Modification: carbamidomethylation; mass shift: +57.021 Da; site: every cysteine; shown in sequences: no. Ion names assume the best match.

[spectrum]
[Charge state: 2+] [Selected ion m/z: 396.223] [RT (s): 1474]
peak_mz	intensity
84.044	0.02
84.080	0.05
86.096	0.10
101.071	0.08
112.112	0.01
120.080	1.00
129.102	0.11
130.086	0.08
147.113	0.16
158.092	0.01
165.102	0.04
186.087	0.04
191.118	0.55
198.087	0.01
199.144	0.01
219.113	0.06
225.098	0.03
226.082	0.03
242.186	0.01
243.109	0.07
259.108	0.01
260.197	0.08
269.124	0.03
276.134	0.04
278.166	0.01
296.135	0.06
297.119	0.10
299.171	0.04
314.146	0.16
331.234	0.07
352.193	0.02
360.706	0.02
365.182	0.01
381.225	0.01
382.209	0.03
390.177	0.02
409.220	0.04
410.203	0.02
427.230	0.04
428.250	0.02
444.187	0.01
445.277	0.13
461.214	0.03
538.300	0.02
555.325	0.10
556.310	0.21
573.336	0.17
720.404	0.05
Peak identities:
147.113 y1 +K
260.197 y2 +L
331.234 y3 +A
445.277 y4 +N
573.336 y5 +Q
720.404 y6 +F
360.706 y6^2
219.113 b2 +AF
461.214 b4 +QN
129.102 y1-H2O
130.086 y1-NH3
242.186 y2-H2O
428.250 y4-NH3
556.310 y5-NH3
352.193 y6-NH3^2
444.187 b4-NH3
191.118 a2
158.092 internal NA-CO
186.087 internal NA
243.109 internal QN
276.134 internal FQ
299.171 internal NAL
314.146 internal QNA
390.177 internal FQN
427.230 internal QNAL
84.044 Q-NH3 immonium
84.080 K-NH3 immonium
86.096 L/I immonium
101.071 Q immonium
120.080 F immonium
Shortlist:
1. AFQNALK | secure
PTMs: none
Elemental formula: C36H58N10O10
Explained intensity: 86%
Bond coverage: 6 of 6
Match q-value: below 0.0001
Organism: Prevotella intermedia

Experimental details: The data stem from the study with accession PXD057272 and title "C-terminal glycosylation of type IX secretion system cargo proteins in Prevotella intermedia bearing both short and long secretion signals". The sample was obtained from Prevotella intermedia ATCC 25611 = DSM 20706. Recorded for this sample: strain: ATCC 25611; medium: brain-heart infusion and tryptic soy broth with hemin, vitamin K and cysteine; time: 24 h growth. Digestion of the proteins employed trypsin. The instrument used was Orbitrap Fusion Lumos.